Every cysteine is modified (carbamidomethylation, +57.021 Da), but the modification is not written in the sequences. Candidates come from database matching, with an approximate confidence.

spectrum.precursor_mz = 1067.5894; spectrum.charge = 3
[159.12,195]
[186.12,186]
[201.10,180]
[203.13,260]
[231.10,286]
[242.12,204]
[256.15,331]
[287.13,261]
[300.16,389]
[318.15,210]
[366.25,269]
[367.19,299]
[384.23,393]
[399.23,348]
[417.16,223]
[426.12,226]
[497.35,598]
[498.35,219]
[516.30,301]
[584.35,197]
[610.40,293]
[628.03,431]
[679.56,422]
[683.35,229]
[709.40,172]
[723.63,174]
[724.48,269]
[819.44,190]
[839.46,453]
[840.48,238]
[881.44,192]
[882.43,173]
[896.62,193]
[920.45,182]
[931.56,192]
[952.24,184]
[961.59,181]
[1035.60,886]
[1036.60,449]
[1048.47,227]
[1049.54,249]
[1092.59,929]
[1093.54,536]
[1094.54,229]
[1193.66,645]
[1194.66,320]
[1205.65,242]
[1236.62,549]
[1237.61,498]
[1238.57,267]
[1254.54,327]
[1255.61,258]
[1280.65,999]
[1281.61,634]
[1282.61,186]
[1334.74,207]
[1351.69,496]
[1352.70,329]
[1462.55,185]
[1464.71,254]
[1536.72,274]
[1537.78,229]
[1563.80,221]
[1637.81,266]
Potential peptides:
  VMSVVQTK[Label:13C(6)15N(2)]PVQTSAVTGQASTGPVTQIIQTK[Label:13C(6)15N(2)] - 99%
Elemental formula: C125[13C]12H238N34[15N]4O46S
Theoretical neutral mass: 3199.7457 Da
Share of listed intensity explained: 62%
Bonds covered: 18 of 30
Protein match: Host cell factor 1 (HCFC1, P51610)
Position in protein: 683-713
Species: Homo sapiens
Measured neutral mass: 3199.746 Da
Order not shown by the fragments: V1-M2, Q6-K8, P9-Q11, T12-V15, G17-Q18, P23-V24, T25-Q26, T30-K31
Matched peaks: 203.13 -> a2, 231.10 -> b2, 256.15 -> y2, 300.16 -> b3-H2O, 318.15 -> b3, 366.25 -> y3-H2O, 367.19 -> y3-NH3, 384.23 -> y3, 399.23 -> b4-H2O, 417.16 -> b4, 497.35 -> y4, 498.35 -> y4 isotope, 516.30 -> b5, 610.40 -> y5, 819.44 -> y16 2+ or y24 3+, 839.46 -> y7, 840.48 -> y7 isotope, 881.44 -> b8, 920.45 -> y8-H2O, 1035.60 -> y9, 1036.60 -> y9 isotope, 1092.59 -> y10, 1093.54 -> y10 isotope, 1193.66 -> y11, 1194.66 -> y11 isotope, 1205.65 -> b11, 1280.65 -> y12, 1281.61 -> y12 isotope, 1351.69 -> y13, 1536.72 -> y15, 1537.78 -> y15 isotope, 1563.80 -> b15, 1637.81 -> y16

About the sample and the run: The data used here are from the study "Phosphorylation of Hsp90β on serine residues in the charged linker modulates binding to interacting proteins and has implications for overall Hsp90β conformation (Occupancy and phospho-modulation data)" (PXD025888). Organism: Homo sapiens. Instrument of acquisition: Orbitrap Fusion. The fragment scans are low resolution (about ±0.5 m/z).